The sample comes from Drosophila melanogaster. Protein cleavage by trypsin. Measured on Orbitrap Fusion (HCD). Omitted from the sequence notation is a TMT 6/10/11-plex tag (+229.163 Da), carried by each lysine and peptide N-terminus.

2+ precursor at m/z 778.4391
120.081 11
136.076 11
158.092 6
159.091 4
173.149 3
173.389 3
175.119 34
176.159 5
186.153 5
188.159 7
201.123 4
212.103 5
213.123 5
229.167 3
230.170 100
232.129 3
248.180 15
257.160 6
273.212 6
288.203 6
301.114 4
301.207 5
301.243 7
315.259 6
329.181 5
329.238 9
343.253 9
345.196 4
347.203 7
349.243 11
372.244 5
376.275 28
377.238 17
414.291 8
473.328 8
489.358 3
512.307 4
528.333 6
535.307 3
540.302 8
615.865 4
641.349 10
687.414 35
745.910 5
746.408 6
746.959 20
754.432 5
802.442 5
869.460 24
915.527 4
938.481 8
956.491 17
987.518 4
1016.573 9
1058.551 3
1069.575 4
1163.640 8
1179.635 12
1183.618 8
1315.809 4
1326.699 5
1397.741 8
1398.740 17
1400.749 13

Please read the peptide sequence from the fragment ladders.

Precursor record: m/z 778.4391 | charge 2+ | neutral mass 1554.864 Da.

y series, read from the C-terminus, beginning at water plus a proton (19.018):
y1 175.119: +156.101 = R
y(n) 687.414: +512.295 = an unassigned stretch
y(n) 802.442: +115.028 = D
y(n) 915.527: +113.085 = L/I
y(n) 1016.573: +101.046 = T
y(n) 1179.635: +163.062 = Y
Mass difference, last y ion to MH+: 376.24 = F with the terminal +229.16

Stepping through the b ions from the N-terminus, beginning from a proton (1.007):
b1 377.238: +376.231 = F with the terminal +229.16
b2 540.302: +163.064 = Y
b3 641.349: +101.047 = T
b4 754.432: +113.083 = L/I
b5 869.460: +115.028 = D
b6 956.491: +87.031 = S
b7 1069.575: +113.084 = L/I
b8 1183.618: +114.043 = N
(MH+ - H2O) less the final b ion: 354.24 = an unassigned stretch

Between the cleavages of b 1183.618 and y 175.119, by the precursor mass: 198.14 = possibly V + V

These singly charged ions give only part of the sequence: FYTLDSLN[gap 198.14]R. I and L are not distinguished.

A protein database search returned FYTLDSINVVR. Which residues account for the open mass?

The gap of 198.14 is VV, calculated 198.137.
Total: 1554.861 Da calculated, 1554.864 Da from the precursor.

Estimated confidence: firm
Identified fragments: {"175.12": "y1", "687.41": "y6", "802.44": "y7", "915.53": "y8", "1016.57": "y9", "1179.64": "y10", "377.24": "b1", "540.30": "b2", "641.35": "b3", "754.43": "b4", "869.46": "b5", "956.49": "b6", "1069.58": "b7", "1183.62": "b8", "158.09": "y1-17", "257.16": "y2-17", "938.48": "b6-18", "349.24": "a1", "512.31": "a2", "120.08": "imm F", "136.08": "imm Y", "230.17": "tag ion"}